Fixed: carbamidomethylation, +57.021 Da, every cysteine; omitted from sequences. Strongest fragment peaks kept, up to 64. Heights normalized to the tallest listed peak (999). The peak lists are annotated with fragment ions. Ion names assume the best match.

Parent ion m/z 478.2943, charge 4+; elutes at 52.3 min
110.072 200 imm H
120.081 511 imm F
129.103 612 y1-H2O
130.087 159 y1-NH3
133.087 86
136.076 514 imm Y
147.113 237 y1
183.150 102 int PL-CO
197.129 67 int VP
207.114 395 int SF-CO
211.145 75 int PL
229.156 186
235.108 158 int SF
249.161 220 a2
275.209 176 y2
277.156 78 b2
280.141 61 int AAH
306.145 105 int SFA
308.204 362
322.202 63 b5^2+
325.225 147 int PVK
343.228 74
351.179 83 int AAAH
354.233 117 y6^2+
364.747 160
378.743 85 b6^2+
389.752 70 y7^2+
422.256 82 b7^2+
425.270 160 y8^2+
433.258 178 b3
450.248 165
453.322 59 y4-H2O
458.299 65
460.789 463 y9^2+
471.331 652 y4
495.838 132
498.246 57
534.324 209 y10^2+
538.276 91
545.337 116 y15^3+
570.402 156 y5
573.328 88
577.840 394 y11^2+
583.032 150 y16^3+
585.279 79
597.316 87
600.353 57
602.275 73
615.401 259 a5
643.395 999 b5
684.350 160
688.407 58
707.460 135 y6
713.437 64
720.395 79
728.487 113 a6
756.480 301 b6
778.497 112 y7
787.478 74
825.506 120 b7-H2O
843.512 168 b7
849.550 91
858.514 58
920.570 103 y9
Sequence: YLRPLLSFAAAHVPVKK [99%]
Mods: none
Matched intensity: 80%
Cleavages seen: 14 of 16
Protein: Ectonucleoside triphosphate diphosphohydrolase 7 (ENTPD7, Q9NQZ7)
Observed mass: 1909.148 Da
Residues whose order the peaks leave open: P4-L5, P14-V15

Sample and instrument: The analysed material came from Homo sapiens. Tandem mass spectra were obtained by HCD.